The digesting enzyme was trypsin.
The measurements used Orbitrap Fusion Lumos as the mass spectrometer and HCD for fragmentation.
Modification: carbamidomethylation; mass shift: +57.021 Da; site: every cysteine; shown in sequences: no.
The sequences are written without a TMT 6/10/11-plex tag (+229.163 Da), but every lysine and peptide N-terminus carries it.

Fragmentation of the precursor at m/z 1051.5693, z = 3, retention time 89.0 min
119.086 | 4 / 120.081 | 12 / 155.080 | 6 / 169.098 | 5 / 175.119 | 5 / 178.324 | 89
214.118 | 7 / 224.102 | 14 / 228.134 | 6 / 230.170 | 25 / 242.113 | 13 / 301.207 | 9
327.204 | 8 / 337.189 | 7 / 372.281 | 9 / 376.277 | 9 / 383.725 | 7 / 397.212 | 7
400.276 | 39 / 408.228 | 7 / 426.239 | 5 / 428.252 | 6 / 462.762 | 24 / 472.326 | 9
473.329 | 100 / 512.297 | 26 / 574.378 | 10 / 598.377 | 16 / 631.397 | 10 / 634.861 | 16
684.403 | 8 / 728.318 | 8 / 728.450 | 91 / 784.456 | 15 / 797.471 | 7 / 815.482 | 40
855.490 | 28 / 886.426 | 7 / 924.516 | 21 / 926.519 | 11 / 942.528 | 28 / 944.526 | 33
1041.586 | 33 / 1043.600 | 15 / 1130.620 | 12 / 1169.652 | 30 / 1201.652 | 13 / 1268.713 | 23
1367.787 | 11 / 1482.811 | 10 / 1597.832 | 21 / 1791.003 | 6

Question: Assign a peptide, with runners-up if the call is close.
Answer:
1. AVPTWASVQVVDDPGSLASVESPGTPK [secure, 99%]

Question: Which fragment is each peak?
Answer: internal-PG (155.080), internal-PGS-H2O (224.102), internal-VQ (228.134), cleaved tag (230.170), internal-PGS (242.113), b1 (301.207), internal-VQV (327.204), a2 (372.281), y1 (376.277), b2 (400.276), y2 (473.329), y3 (574.378), b4 (598.377), y4 (631.397), y5 (728.450), b5 (784.456), y6-H2O (797.471), y6 (815.482), b6 (855.490), b7-H2O (924.516), y7-H2O (926.519), b7 (942.528), y7 (944.526), b8 (1041.586), y8 (1043.600), y9 (1130.620), b9 (1169.652), y10 (1201.652), b10 (1268.713), b11 (1367.787), b12 (1482.811), b13 (1597.832)

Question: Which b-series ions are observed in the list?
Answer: b1, b2, b4, b5, b6, b7, b8, b9, b10, b11, b12 and b13.

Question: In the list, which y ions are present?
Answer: y1, y2, y3, y4, y5, y6, y7, y8, y9 and y10.

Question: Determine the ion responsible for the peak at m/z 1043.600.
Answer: What appears at m/z 1043.600 is y8, namely the last 8 residues (VESPGTPK), charge 1+.

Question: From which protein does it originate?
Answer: Mitotic interactor and substrate of PLK1 (MISP, Q8IVT2), residues 263 to 289.